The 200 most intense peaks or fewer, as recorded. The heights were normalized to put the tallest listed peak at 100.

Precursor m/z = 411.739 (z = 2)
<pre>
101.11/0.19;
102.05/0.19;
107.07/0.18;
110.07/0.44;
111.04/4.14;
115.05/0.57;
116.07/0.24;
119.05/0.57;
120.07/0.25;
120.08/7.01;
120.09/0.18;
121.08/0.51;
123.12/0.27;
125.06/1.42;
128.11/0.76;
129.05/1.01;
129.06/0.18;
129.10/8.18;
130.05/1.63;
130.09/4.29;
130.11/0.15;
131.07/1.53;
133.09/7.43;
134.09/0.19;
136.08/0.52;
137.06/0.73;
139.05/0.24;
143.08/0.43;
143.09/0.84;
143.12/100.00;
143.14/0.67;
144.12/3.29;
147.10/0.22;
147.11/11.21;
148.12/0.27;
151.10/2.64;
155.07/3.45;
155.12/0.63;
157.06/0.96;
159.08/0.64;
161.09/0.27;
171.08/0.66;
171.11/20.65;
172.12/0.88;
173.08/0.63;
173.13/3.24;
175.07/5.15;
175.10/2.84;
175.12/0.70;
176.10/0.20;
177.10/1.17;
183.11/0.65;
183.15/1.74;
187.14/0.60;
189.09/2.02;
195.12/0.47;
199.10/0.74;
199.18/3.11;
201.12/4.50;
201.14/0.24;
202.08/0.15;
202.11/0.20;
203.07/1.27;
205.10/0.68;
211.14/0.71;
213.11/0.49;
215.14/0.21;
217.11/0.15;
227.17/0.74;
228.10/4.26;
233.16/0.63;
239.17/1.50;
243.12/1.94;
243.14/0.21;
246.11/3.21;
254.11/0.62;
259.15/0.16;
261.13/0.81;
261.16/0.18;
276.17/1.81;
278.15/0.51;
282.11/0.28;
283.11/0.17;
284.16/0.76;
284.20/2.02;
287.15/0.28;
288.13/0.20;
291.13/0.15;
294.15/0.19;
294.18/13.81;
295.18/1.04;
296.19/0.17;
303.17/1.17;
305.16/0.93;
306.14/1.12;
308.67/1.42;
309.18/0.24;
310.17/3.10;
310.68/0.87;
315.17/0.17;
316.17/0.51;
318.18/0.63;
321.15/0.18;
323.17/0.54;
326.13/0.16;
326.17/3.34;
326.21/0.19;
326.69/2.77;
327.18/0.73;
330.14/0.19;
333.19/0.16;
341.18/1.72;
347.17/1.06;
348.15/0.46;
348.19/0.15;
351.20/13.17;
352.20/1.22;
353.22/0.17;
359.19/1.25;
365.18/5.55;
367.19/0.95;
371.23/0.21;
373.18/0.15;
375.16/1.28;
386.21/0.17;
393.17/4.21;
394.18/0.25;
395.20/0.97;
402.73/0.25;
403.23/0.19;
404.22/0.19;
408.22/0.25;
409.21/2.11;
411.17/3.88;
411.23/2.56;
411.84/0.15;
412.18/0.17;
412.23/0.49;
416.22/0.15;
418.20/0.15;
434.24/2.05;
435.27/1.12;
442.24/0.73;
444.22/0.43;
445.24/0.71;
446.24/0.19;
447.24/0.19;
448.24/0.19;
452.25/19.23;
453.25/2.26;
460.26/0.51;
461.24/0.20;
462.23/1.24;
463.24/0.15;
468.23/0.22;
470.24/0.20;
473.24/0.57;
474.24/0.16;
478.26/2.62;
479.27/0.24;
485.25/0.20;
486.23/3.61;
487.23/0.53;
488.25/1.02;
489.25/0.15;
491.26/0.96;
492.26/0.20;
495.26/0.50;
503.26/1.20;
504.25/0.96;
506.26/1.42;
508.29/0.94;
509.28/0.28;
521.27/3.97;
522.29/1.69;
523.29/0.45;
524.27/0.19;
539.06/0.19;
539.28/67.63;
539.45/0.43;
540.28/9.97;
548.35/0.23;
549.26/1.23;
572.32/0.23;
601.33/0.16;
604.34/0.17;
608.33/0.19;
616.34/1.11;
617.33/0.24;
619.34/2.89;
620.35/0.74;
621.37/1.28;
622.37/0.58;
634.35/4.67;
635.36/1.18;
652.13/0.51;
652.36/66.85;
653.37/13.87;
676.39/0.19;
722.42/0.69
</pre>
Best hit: GLISTGFK
ID confidence: 99%
Theoretical neutral mass: 821.4647 Da | Source protein: Multifunctional protein pyr1-3 (pyr1-3, P20054) | Position in protein: 1318-1325 | Taxon: Dictyostelium discoideum | Observed mass: 821.463 Da
What each peak is: 101.11 [imm. K], 120.08 [imm. F], 121.08 [imm. F iso1], 129.10 [y1-18], 130.09 [y1-17], 130.11 [y1-18 iso1], 143.12 [a2], 144.12 [a2 iso1], 147.11 [y1], 148.12 [y1 iso1], 159.08 [int(TG)], 161.09 [int(ST-28)], 171.08 [int(ST-18)], 171.11 [b2], 172.12 [b2 iso1], 173.13 [int(IS-28)], 177.10 [int(GF-28)], 183.11 [int(IS-18)], 189.09 [int(ST)], 199.18 [int(LI-28)], 201.12 [int(IS)], 205.10 [int(GF)], 227.17 [int(LI)], 228.10 [int(STG-18)], 246.11 [int(STG)], 276.17 [y2-18], 284.20 [b3], 288.13 [int(TGF-18)], 294.18 [y2], 295.18 [y2 iso1], 306.14 [int(TGF)], 326.69 [y6^2], 333.19 [y3-18], 351.20 [y3], 352.20 [y3 iso1], 353.22 [b4-18], 359.19 [int(ISTG)], 371.23 [b4], 393.17 [int(STGF)], 394.18 [int(STGF) iso1], 402.73 [precursor-18^2], 403.23 [precursor-18^2 iso1], 434.24 [y4-18], 452.25 [y4], 453.25 [y4 iso1], 521.27 [y5-18], 539.28 [y5], 540.28 [y5 iso1], 634.35 [y6-18], 635.36 [y6-18 iso1], 652.36 [y6], 653.37 [y6 iso1]

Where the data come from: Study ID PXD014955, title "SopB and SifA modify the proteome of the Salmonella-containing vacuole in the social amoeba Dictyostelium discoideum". Organisms in this study: Dictyostelium discoideum and Salmonella enterica subsp. enterica serovar Typhimurium str. 14028S. The sample: fraction: gel slice 2. The peptides result from digestion with trypsin. The peptide ions were fragmented by HCD; the mass spectrometer was Q Exactive.